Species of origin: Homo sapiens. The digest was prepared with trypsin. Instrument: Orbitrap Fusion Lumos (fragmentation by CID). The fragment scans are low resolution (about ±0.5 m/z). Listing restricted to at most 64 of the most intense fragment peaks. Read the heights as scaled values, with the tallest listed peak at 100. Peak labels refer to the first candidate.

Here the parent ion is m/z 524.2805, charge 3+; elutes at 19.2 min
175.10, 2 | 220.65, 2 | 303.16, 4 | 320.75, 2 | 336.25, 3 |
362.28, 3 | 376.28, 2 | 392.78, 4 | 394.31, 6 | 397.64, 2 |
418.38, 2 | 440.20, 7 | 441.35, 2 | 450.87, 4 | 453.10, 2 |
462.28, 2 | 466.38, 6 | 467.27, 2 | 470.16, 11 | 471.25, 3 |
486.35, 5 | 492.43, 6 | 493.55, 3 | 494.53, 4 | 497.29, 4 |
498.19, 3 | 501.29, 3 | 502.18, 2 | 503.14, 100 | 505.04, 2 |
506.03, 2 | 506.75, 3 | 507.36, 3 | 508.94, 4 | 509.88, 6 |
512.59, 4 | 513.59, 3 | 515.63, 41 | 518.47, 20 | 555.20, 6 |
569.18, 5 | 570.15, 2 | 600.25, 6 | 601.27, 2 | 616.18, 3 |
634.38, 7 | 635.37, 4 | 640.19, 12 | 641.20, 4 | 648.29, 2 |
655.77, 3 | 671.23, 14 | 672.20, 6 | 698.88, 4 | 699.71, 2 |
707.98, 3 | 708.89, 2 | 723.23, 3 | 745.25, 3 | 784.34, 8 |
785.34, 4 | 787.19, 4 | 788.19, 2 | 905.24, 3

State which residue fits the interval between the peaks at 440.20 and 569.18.
With a residue mass of 129.04, glutamate (E) matches the gap of 128.98.

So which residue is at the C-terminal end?
Arginine (R)

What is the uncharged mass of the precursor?
It is 1569.820 Da, since (m/z − 1.00728) × 3 gives that value.

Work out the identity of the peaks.
175.10 is y1, 303.16 is y2, 440.20 is y3, 441.35 is y3 iso1, 518.47 is prec-H2O 3+, 569.18 is y4, 570.15 is y4 iso1, 600.25 is b3, 601.27 is b3 iso1, 640.19 is y5, 641.20 is y5 iso1, 671.23 is b4, 672.20 is b4 iso1, 784.34 is b5, 785.34 is b5 iso1, 787.19 is y6, 788.19 is y6 iso1

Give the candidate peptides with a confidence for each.
- [TMT6plex]-QLEALM[Oxidation]AEHQR (prob. 0.99)

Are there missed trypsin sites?
Count: 0.

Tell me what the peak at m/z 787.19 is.
Assignment for m/z 787.19: y6, i.e. the last 6 residues (MAEHQR), charge 1+.

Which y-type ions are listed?
y1, y2, y3, y4, y5 and y6.

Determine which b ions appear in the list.
b3, b4 and b5.